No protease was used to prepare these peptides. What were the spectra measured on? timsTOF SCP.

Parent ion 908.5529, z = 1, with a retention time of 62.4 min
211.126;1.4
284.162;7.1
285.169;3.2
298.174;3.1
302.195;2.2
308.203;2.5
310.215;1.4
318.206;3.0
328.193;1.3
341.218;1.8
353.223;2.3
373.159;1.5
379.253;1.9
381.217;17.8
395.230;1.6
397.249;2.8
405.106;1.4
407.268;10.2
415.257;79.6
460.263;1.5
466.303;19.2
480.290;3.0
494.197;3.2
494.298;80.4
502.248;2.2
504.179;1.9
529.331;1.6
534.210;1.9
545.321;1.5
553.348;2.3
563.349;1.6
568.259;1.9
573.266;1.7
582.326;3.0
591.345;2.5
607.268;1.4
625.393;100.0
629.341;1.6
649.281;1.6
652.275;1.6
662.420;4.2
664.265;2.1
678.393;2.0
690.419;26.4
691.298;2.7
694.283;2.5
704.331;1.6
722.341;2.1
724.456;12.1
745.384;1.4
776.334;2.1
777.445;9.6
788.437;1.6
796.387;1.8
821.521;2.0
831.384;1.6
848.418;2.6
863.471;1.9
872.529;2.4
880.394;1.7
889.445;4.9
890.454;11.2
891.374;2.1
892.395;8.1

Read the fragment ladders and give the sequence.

In neutral form, the 1+ precursor at m/z 908.5529 has a mass of 907.546 Da.

Stepping through the y ions from the C-terminus, beginning from water plus a proton (19.018):
y? 318.206: +299.188 = residues left unassigned
y? 415.257: +97.051 = P
y? 625.393: +210.136 = tentatively L/I + P, order unknown
y? 724.456: +99.063 = V
y? 821.521: +97.065 = P
Final y -> MH+: 87.03 = S

b ions in order from the N-terminus, measured from a proton (1.007):
b? 284.162: +283.155 = residues left unassigned
b? 381.217: +97.055 = P
b? 494.298: +113.081 = L/I
b? 591.345: +97.047 = P
b? 690.419: +99.074 = V
b? 777.445: +87.026 = S
Between the last b ion and the whole peptide (MH+ - H2O): 113.10 = L/I

The matched peptide is SPVPIPVSL, calculated mass 907.538 Da. The masses do not tell L from I, so that choice is not read from the ladders.

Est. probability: 0.99
Ion assignments:
- y6, 625.393
- b5, 494.298
- y4, 415.257
- b7, 690.419
- a5, 466.303
- b4, 381.217
- y7, 724.456
- internal PVPI, 407.268
- b8, 777.445
- b3, 284.162
- a7, 662.420
- b3 13C, 285.169
- y3, 318.206
- y4-H2O, 397.249
- internal PIP, 308.203
- b6, 591.345
- a4, 353.223
- y8, 821.521
- a6, 563.349
- internal VPI, 310.215